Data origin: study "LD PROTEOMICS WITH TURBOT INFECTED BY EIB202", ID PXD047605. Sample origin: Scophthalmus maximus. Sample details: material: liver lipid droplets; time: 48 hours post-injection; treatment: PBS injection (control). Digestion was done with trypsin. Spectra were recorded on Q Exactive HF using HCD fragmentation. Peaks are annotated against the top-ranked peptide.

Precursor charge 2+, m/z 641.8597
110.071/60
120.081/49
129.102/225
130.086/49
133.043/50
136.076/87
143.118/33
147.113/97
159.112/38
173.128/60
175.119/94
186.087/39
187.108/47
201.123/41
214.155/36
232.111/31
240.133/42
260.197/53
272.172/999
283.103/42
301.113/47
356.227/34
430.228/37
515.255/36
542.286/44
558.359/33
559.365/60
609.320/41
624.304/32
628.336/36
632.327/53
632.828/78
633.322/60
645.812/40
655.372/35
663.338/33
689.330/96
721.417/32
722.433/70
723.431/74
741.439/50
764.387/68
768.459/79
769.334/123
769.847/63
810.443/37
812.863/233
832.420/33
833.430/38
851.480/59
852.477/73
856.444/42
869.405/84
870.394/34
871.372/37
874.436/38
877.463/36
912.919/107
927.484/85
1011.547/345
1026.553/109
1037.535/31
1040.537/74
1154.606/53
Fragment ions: 175.119 = y1; 240.133 = b2-NH3; 272.172 = y2; 356.227 = b3; 515.255 = y5; 542.286 = b5; 628.336 = y6; 655.372 = b6; 741.439 = y7; 768.459 = b7; 856.444 = y8; 927.484 = y9; 1011.547 = b10; 1026.553 = y10; 1154.606 = y11
Possible sequences:
* KQVADLIGADPR | 0.99
Mods: none
Theoretical neutral mass: 1281.7041 Da
Error: +0.6 ppm
Intensity explained: 41%
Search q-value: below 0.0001
Observed mass: 1281.705 Da